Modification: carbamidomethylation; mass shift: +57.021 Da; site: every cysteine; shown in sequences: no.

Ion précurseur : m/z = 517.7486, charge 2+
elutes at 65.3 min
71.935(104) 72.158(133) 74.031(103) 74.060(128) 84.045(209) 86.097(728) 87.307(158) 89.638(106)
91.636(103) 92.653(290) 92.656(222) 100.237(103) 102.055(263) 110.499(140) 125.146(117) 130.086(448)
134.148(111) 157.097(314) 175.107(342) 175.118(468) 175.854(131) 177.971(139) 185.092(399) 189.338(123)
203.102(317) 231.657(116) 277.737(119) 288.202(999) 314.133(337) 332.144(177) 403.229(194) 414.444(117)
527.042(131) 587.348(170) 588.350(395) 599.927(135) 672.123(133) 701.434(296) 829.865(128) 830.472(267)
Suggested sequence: TDPNGDFIR, 0.85
PTMs: none
Molecular formula: C44H67N13O16
Calculated monoisotopic mass: 1033.4829 Da
Mass error: -0.2 ppm
Bond coverage: 3 of 8
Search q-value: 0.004
Neutral mass: 1033.483 Da
Order taken from the database: T1-P3, N4-F7
Peak identities: y2 288.20; imm(L/I) 86.10; y1 175.12; b3 314.13; a1 74.06

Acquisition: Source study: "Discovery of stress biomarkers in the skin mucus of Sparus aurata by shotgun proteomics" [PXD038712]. The origin of the sample is Sparus aurata. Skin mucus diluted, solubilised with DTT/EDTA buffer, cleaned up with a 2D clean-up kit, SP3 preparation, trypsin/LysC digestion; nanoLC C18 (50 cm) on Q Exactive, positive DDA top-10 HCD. Recorded for this sample: material: skin mucus; treatment: hypoxia. The proteins had been digested by trypsin. Which instrument? Q Exactive.